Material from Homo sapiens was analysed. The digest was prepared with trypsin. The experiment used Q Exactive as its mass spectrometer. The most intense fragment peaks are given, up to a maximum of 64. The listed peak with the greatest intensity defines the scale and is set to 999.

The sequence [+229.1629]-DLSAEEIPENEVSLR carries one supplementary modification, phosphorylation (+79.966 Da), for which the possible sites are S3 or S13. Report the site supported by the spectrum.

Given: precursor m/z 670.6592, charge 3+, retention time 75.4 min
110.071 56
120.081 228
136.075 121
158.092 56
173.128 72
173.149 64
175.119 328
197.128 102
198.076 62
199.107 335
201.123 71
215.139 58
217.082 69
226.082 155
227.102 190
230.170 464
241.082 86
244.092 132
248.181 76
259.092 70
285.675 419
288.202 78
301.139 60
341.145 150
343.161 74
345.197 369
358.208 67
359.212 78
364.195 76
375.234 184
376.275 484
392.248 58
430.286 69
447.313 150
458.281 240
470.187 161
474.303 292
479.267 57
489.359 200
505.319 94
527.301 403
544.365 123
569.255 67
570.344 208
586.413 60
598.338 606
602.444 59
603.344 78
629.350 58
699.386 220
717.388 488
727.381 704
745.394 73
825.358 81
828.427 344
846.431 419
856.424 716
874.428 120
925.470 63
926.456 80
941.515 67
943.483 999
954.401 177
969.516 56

The site that agrees with y6 at 717.388, y7 at 846.431 and y8 at 943.483 is S3 and not S13. Modification site S3, peptide [+229.1629]-DLS[+79.9663]AEEIPENEVSLR.

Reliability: firm, 99%
Annotation: {"y1-NH3": 158.092, "internal SL-CO": 173.128, "y1": 175.119, "internal PE-CO": 199.107, "internal SL": 201.123, "internal EN-H2O": 226.082, "internal PE": 227.102, "whole tag": 230.170, "internal EE-H2O": 241.082, "internal EN": 244.092, "internal EE": 259.092, "y2": 288.202, "internal PEN": 341.145, "internal NEV": 343.161, "b1": 345.197, "y3-NH3": 358.208, "y3": 375.234, "a2": 430.286, "b2": 458.281, "internal PENE": 470.187, "y4": 474.303, "b3-H3PO4": 527.301, "internal PENEV": 569.255, "b4-H3PO4": 598.338, "y5": 603.344, "y6": 717.388, "b5-H3PO4": 727.381, "b5": 825.358, "y7-H2O": 828.427, "y7": 846.431, "b6-H3PO4": 856.424, "y8-H2O": 925.470, "y8-NH3": 926.456, "y8": 943.483, "b6": 954.401, "b7-H3PO4": 969.516}